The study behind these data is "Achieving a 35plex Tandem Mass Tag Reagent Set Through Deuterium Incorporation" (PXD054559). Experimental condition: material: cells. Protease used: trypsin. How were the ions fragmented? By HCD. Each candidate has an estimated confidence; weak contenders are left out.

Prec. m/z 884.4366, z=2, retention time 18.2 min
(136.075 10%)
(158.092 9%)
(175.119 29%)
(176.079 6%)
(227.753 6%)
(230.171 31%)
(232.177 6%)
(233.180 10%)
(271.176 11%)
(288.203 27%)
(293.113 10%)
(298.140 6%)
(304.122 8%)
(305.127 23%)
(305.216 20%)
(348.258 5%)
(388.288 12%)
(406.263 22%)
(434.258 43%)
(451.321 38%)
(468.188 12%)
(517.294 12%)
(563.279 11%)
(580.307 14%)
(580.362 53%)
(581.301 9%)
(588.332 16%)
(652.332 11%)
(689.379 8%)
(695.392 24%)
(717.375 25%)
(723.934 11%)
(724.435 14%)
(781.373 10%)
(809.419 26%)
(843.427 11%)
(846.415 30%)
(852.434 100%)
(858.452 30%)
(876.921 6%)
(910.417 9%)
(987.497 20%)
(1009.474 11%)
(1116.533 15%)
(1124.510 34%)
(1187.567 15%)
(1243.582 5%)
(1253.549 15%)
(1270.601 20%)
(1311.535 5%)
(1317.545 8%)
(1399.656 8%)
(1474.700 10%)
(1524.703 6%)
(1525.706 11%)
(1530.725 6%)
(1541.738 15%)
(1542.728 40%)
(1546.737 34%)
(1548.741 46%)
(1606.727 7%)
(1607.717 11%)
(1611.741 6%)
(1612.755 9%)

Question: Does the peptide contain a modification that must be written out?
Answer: The answer is yes: a TMTpro tag on the N-terminus, oxidation on M2 and a TMTpro tag on K9.

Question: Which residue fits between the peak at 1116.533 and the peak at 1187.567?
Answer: Delta = 71.034; match: alanine (A) (residue mass 71.037).

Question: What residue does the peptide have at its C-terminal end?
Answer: Lysine, symbol K.

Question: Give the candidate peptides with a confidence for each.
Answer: {"(+304.21)-EM(+15.99)AEEYDEK(+304.21)": 0.99}

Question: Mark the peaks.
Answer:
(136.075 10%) [imm(Y)]
(158.092 9%) [?]
(175.119 29%) [?]
(176.079 6%) [?]
(227.753 6%) [?]
(230.171 31%) [?]
(232.177 6%) [?]
(233.180 10%) [?]
(271.176 11%) [?]
(288.203 27%) [?]
(293.113 10%) [?]
(298.140 6%) [?]
(304.122 8%) [?]
(305.127 23%) [?]
(305.216 20%) [intact tag]
(348.258 5%) [?]
(388.288 12%) [?]
(406.263 22%) [a1]
(434.258 43%) [b1]
(451.321 38%) [y1]
(468.188 12%) [?]
(517.294 12%) [b2-CH4SO]
(563.279 11%) [b2-H2O]
(580.307 14%) [?]
(580.362 53%) [y2]
(581.301 9%) [?]
(588.332 16%) [b3-CH4SO]
(652.332 11%) [b3]
(689.379 8%) [?]
(695.392 24%) [y3]
(717.375 25%) [b4-CH4SO]
(723.934 11%) [?]
(724.435 14%) [?]
(781.373 10%) [b4]
(809.419 26%) [?]
(843.427 11%) [?]
(846.415 30%) [b5-CH4SO]
(852.434 100%) [p-CH4SO^2+]
(858.452 30%) [y4]
(876.921 6%) [?]
(910.417 9%) [b5]
(987.497 20%) [y5]
(1009.474 11%) [?]
(1116.533 15%) [y6]
(1124.510 34%) [b7-CH4SO]
(1187.567 15%) [y7]
(1243.582 5%) [?]
(1253.549 15%) [b8-CH4SO]
(1270.601 20%) [?]
(1311.535 5%) [?]
(1317.545 8%) [b8]
(1399.656 8%) [?]
(1474.700 10%) [?]
(1524.703 6%) [?]
(1525.706 11%) [?]
(1530.725 6%) [?]
(1541.738 15%) [?]
(1542.728 40%) [?]
(1546.737 34%) [?]
(1548.741 46%) [?]
(1606.727 7%) [?]
(1607.717 11%) [?]
(1611.741 6%) [?]
(1612.755 9%) [?]

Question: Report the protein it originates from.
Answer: Protein DPCD (DPCD, Q9BVM2), residues 35 to 43.

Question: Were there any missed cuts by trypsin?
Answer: None were missed.